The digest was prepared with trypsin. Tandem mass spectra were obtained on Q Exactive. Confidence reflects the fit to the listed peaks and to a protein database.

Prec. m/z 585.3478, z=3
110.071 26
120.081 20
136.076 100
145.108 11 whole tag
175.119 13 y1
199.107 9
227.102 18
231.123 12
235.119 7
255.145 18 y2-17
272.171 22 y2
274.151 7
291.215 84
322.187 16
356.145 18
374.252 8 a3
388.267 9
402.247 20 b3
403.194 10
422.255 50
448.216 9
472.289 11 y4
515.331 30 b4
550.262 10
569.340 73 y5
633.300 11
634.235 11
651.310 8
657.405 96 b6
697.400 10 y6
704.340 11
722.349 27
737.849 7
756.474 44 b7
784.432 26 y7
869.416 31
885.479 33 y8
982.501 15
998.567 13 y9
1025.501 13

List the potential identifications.
(+144.10)-TGVLAAVLTSQPSIPR
Reliability: confident

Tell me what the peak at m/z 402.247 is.
m/z 402.247 is b3: the first 3 residues (TGV), charge 1+.

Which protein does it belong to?
RalBP1-associated Eps domain-containing protein 1 (Reps1, O54916), residues 723 to 738.

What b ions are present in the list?
b3, b4, b6 and b7.